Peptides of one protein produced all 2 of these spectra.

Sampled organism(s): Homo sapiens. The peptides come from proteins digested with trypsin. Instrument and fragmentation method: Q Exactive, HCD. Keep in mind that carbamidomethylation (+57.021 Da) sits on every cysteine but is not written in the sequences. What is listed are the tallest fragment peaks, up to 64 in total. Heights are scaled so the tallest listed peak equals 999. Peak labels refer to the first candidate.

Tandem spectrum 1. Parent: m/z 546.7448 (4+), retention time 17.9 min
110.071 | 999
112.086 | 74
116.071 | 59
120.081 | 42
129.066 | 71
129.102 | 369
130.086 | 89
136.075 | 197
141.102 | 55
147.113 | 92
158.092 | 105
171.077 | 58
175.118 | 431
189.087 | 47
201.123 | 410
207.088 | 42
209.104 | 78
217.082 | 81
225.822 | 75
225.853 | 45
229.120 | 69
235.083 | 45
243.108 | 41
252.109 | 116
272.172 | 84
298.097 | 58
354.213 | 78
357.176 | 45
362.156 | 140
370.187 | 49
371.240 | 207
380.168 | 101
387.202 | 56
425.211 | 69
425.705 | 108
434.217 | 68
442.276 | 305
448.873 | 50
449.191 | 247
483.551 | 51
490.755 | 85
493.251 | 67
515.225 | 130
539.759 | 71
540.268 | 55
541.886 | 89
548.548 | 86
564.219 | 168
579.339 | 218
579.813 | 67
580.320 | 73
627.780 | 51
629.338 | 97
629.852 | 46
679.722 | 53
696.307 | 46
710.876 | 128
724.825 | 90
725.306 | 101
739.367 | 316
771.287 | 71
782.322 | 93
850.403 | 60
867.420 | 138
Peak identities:
175.118 → y1
449.191 → y3
564.219 → y4
627.780 → y9++
696.307 → y10++
724.825 → y11++
483.551 → y11+++
252.109 → b2
380.168 → b3
493.251 → b4
448.873 → b11+++
158.092 → y1-NH3
235.083 → b2-NH3
362.156 → b3-H2O
357.176 → int(LQD)
110.071 → immonium H
112.086 → immonium R-NH3
136.075 → immonium Y
Rank 1: HNQLQDGHEREYIN(+0.98)CNR
Estimated probability: 0.90
Alternatives: HNQLQDGHEREYINCN(+0.98)R (prob. 0.05)
Localization is not certain.

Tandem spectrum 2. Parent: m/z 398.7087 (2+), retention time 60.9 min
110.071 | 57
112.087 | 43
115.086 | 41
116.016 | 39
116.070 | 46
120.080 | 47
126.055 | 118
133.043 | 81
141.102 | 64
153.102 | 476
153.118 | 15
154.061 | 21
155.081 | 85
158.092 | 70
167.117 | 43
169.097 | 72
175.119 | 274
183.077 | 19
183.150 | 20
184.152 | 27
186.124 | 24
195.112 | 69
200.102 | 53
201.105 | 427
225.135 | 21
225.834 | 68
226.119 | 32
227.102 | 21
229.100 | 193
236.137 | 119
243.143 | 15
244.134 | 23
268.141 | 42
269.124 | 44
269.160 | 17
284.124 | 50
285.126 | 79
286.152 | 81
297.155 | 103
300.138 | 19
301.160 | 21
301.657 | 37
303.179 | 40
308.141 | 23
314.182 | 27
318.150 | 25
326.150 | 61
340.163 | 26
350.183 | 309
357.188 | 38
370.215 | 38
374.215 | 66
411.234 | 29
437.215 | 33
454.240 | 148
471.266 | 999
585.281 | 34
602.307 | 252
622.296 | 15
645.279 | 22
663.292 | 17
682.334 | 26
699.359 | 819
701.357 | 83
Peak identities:
175.119 → y1
303.179 → y2
374.215 → y3
471.266 → y4
236.137 → y4++
602.307 → y5
301.657 → y5++
699.359 → y6
350.183 → y6++
195.112 → b2
326.150 → b3
622.296 → b6
158.092 → y1-NH3
286.152 → y2-NH3
357.188 → y3-NH3
454.240 → y4-NH3
585.281 → y5-NH3
682.334 → y6-NH3
308.141 → b3-H2O
167.117 → a2
141.102 → int(PA-CO)
169.097 → int(PA)
200.102 → int(AQ)
201.105 → int(PM-CO)
229.100 → int(PM)
297.155 → int(PAQ)
300.138 → int(MPA)
112.087 → immonium R-NH3
Rank 1: PPMPAQR
Estimated probability: 0.99

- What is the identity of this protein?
  SWI/SNF-related matrix-associated actin-dependent regulator of chromatin subfamily D member 2 (SMARCD2, Q92925).

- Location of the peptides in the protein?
  PPMPAQR (126-132), HNQLQDGHEREYINCNR (341-357).

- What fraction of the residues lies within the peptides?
  5% of the sequence (24 out of 531 residues).